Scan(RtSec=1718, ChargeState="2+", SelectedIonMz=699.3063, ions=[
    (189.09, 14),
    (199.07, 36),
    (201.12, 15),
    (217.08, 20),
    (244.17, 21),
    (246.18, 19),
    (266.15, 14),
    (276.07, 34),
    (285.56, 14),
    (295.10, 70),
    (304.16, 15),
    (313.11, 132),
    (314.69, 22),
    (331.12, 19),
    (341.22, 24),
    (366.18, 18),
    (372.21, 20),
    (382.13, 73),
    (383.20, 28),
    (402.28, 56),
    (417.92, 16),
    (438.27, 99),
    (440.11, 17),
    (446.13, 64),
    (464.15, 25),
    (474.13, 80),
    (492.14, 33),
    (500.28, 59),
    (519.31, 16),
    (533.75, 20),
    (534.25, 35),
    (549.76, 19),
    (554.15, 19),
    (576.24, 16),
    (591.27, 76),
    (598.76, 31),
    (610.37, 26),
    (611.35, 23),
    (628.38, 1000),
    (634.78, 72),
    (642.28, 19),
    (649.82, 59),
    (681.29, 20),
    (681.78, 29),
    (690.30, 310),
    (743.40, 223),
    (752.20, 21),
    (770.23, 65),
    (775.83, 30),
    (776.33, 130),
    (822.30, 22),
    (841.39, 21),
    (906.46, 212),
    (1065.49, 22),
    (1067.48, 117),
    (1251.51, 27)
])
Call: ESN[Deamidated]C[Carbamidomethyl]YDPERVK (confidence 0.99)
Modified residues: deamidation on N3 and carbamidomethylation on C4 | Precursor error: +3.7 ppm | Protein: Clathrin heavy chain 1 (CLTC, Q00610) | Residues: 750-760 | Protein's organism: Homo sapiens | Precursor neutral mass: 1396.598 Da | Order not shown by the fragments: P7-E8
Identified fragments: y2 246.18, y3 402.28, y5 628.38, y5^2 314.69, y6 743.40, y6^2 372.21, y7 906.46, y8^2 533.75, y9^2 591.27, y10^2 634.78, b2 217.08, b4 492.14, b6 770.23, b10 1251.51, y5-H2O 610.37, y5-NH3 611.35, b2-H2O 199.07, b4-H2O 474.13, a2 189.09, parent-H2O^2 690.30, N[Deamidated]C[Carbamidomethyl] internal 276.07, PER internal 383.20, N[Deamidated]C[Carbamidomethyl]YD internal 554.15

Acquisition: Sampled organism(s): Homo sapiens. Sample conditions: run type: fraction series; material: cell lysate tryptic digest; method: 2D SCX-RP UHPLC-MS/MS, short gradients; fraction: SCX 20 mM salt step. Digestion protease: trypsin. Method used for fragmentation: HCD.